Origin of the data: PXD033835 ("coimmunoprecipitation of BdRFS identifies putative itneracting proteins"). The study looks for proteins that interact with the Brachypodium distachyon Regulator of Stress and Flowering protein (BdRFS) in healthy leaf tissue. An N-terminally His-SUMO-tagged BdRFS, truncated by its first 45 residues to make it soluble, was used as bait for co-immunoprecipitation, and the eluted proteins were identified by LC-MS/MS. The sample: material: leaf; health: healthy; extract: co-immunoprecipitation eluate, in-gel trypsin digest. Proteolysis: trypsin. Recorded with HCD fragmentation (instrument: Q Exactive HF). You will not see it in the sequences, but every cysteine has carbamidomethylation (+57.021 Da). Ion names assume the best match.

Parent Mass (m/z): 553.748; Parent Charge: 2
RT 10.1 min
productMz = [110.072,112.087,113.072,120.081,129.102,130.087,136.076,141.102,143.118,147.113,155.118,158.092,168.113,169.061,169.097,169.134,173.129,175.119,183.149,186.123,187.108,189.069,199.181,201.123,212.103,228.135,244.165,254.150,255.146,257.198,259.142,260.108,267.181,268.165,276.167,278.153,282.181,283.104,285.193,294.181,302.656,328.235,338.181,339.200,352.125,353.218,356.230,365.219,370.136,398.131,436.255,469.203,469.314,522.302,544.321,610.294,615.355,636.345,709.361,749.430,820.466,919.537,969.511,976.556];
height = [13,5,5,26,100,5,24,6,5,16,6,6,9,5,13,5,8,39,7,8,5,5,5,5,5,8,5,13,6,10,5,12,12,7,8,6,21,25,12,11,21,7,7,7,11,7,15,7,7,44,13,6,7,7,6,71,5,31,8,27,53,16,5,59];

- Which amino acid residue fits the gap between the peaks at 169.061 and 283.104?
  For a gap of 114.043, the match is asparagine (N), with residue mass 114.043.

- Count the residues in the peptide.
  10 residues long.

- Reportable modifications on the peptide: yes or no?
  Yes, it bears cyclisation to pyroglutamate on the N-terminus.

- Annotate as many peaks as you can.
  112.087: Imm-R-NH3 | 136.076: Imm-Y | 158.092: y1-NH3 | 169.061: b2 | 175.119: y1 | 283.104: b3 | 338.181: y2 | 370.136: a4 | 398.131: b4 | 610.294: y5 | 709.361: y6

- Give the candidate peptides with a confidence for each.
  #1 (pyro)-QGNDVGSQYR [99%]
Probably co-isolated: KGVAINFVTR/2 at m/z 552.83, with 186.123: b2 | 276.167: y2 | 285.193: b3 | 356.230: b4 | 469.314: b5 | 522.302: y4 | 636.345: y5 | 749.430: y6 | 820.466: y7 | 919.537: y8 | 976.556: y9